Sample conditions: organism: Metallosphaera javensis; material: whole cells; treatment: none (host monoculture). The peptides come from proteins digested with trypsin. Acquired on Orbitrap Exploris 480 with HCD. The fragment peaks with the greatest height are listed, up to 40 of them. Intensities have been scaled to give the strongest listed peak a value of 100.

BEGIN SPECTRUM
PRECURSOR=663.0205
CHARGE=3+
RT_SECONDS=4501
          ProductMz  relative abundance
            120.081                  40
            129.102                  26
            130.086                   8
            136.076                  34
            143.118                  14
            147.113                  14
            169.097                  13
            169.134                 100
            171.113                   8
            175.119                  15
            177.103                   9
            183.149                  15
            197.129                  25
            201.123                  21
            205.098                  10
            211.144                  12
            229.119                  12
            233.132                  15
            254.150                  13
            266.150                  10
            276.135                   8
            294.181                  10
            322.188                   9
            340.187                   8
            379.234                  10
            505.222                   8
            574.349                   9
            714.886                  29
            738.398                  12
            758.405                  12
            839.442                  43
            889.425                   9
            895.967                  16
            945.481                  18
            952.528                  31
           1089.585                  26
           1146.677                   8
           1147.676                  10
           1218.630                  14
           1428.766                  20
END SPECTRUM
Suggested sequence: PVGFASPLEHLTMFLTAR [0.99]
Molecular formula: C92H143N23O24S | Order taken from the database: P1-V2, F4-A5, P7-L8, M13-A17
Fragment annotation:
m/z 120.081: immonium F
m/z 169.134: a2
m/z 175.119: y1
m/z 177.103: int(GF-CO)
m/z 183.149: int(PL-CO)
m/z 197.129: b2
m/z 205.098: int(GF)
m/z 211.144: int(PL)
m/z 254.150: b3
m/z 276.135: int(GFA)
m/z 340.187: int(PLE)
m/z 714.886: y12(2+)
m/z 738.398: y6
m/z 758.405: y13(2+)
m/z 839.442: y7
m/z 895.967: y16(2+)
m/z 952.528: y8
m/z 1089.585: y9
m/z 1218.630: y10
m/z 1428.766: y12